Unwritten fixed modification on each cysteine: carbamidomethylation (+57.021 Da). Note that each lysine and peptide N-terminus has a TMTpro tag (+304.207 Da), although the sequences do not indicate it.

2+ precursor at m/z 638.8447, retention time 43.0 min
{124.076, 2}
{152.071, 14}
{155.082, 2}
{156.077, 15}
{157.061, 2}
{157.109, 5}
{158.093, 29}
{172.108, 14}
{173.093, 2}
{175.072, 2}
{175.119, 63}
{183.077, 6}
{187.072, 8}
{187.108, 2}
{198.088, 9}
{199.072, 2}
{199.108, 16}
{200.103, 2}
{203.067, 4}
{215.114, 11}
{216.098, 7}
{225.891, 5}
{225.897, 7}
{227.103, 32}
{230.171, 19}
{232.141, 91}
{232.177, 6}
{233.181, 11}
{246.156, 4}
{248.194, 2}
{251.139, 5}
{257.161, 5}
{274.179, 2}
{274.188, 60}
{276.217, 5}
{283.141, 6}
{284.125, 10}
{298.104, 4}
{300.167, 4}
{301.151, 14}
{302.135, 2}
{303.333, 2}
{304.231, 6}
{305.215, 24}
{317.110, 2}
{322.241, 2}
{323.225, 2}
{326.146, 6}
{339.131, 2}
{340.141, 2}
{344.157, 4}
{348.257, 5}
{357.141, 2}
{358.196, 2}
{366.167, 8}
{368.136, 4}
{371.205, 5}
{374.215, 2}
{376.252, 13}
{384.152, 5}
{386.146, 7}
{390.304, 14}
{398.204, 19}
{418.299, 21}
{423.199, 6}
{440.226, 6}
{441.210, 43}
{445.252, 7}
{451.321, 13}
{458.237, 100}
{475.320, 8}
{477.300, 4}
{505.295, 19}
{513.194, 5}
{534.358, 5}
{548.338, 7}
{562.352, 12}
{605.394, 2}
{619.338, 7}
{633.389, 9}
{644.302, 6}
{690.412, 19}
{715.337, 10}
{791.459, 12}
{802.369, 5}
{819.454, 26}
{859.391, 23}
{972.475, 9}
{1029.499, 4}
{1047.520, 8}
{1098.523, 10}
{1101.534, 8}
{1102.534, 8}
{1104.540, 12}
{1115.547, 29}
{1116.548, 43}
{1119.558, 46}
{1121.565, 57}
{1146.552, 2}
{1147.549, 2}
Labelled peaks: 175.119 = y1, 232.141 = y2, 458.237 = y4, 644.302 = y6, 715.337 = y7, 802.369 = y8, 859.391 = y9, 418.299 = b1, 475.320 = b2, 562.352 = b3, 633.389 = b4, 690.412 = b5, 819.454 = b6, 157.109 = y1-H2O, 158.093 = y1-NH3, 215.114 = y2-NH3, 344.157 = y3-NH3, 440.226 = y4-H2O, 441.210 = y4-NH3, 390.304 = a1, 534.358 = a3, 605.394 = a4, 791.459 = a6, 198.088 = internal GSA-H2O, 216.098 = internal GSA, 284.125 = internal GEP, 305.215 = whole tag
Putative IDs:
1. LGSAGEPEGR - 0.99
Chemical formula: C47[13C]7H90N14[15N]2O19
Precursor error: +0.4 ppm
Share of listed intensity explained: 45%
Bond coverage: 8 of 9
Protein: LOC681708 protein (Tmem41a, A0A9K3Y6N6)
Residues: 31-40
Taxon: Rattus norvegicus
Precursor neutral mass: 1275.675 Da
Order taken from the database: P7-E8

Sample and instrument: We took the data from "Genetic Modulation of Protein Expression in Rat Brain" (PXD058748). The sample was sourced from Rattus norvegicus. Conditions of this sample: material: whole brain. Peptides were produced with trypsin as the protease. Spectra from Orbitrap Fusion, fragmentation method HCD.